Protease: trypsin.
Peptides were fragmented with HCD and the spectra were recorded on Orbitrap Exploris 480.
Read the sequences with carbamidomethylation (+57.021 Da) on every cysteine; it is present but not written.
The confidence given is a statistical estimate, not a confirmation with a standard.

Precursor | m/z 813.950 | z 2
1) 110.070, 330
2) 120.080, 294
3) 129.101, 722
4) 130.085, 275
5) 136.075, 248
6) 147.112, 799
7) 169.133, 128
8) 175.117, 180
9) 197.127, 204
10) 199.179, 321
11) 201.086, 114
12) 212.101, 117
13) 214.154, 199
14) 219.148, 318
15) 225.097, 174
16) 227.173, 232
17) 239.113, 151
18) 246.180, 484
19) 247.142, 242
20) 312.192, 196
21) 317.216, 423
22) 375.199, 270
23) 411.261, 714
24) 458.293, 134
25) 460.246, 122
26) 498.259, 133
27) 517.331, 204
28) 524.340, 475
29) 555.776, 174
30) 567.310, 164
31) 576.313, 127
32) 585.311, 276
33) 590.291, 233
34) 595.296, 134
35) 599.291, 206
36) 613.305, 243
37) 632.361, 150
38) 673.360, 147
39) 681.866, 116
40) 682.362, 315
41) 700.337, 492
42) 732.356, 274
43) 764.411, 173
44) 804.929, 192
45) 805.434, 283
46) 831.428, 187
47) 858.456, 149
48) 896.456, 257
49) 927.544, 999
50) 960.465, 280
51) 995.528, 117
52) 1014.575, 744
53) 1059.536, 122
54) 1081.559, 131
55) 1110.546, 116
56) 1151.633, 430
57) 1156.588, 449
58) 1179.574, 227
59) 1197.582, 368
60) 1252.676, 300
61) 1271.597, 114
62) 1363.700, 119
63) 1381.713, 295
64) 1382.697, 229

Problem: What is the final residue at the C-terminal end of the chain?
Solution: K, that is, lysine.

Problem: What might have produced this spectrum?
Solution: VFQTHSPVVDSIAVK 0.99

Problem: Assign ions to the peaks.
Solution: 147.112 y1, 246.180 y2, 317.216 y3, 517.331 y5, 632.361 y6, 927.544 y9, 1014.575 y10, 1151.633 y11, 1252.676 y12, 764.411 y14²⁺, 247.142 b2, 375.199 b3, 613.305 b5, 700.337 b6, 896.456 b8, 995.528 b9, 1110.546 b10, 555.776 b10²⁺, 1197.582 b11, 599.291 b11²⁺, 1381.713 b13, 129.101 y1-H2O, 130.085 y1-NH3, 567.310 y11-H2O²⁺, 681.866 y13-H2O²⁺, 595.296 b5-H2O, 1179.574 b11-H2O, 590.291 b11-H2O²⁺, 1363.700 b13-H2O, 219.148 a2, 585.311 a5, 804.929 precursor-H2O²⁺, 805.434 precursor-NH3²⁺, 169.133 internal-PV-CO, 197.127 internal-PV, 225.097 internal-HS, 239.113 internal-TH, 110.070 imm. H, 120.080 imm. F

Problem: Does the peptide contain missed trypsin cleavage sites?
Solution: No site was missed.